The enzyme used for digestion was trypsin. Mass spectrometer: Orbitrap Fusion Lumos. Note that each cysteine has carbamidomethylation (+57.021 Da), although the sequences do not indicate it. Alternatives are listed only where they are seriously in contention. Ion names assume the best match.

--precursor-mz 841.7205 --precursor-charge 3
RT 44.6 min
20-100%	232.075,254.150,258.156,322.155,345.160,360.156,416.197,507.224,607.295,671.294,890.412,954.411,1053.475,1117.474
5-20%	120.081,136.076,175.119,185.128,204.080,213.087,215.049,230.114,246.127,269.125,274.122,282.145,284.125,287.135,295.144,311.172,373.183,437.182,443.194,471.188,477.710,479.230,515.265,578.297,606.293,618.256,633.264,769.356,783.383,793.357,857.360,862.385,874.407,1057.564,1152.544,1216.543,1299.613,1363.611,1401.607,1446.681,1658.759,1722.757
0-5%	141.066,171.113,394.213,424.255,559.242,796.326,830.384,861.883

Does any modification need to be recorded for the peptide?
Yes. To be listed: deamidation on N20 and oxidation on M21.

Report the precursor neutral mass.
2522.140 Da, i.e. (m/z − 1.00728) × 3.

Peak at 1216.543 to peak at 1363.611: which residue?
The residue mass of phenylalanine (F) is 147.068, which matches the gap of 147.068.

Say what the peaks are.
175.119,y1 +R
322.155,y2 +M[Oxidation]
437.182,y3 +N[Deamidated]
671.294,y5 +PH
857.360,y7 +GE
954.411,y8 +P
477.710,y8^2
1117.474,y9 +Y
559.242,y9^2
1216.543,y10 +V
1363.611,y11 +F
1722.757,y14 +PDF
861.883,y14^2
232.075,b2 +AC
345.160,b3 +I
416.197,b4 +A
515.265,b5 +V
258.156,y2-CH4SO
373.183,y3-CH4SO
607.295,y5-CH4SO
793.357,y7-CH4SO
890.412,y8-CH4SO
1053.475,y9-CH4SO
1152.544,y10-CH4SO
1299.613,y11-CH4SO
1446.681,y12-CH4SO
1658.759,y14-CH4SO
783.383,b8-H2O
204.080,a2
171.113,AV internal
185.128,IA internal
213.087,PD internal
230.114,TQ internal
246.127,CI-CO internal
269.125,GTQ-H2O internal
274.122,CI internal
284.125,PGE internal
287.135,GTQ internal
295.144,FF internal
360.156,PDF internal
394.213,FFV internal
507.224,PDFF internal
606.293,PDFFV internal
633.264,PGEPHN[Deamidated] internal
769.356,PDFFVY internal
120.081,imm. F
136.076,imm. Y
862.385,y14^2 13C

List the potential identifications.
ACIAVGTQPDFFVYPGEPHN[Deamidated]M[Oxidation]R
Match probability: 0.99
Runners-up: n/a

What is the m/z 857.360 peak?
m/z 857.360 is identified as y7, representing the last 7 residues (GEPHNMR), charge 1+.

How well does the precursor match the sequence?
The calculated value is m/z 841.7192, and the resulting error is +1.5 ppm.

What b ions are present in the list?
b2, b3, b4 and b5.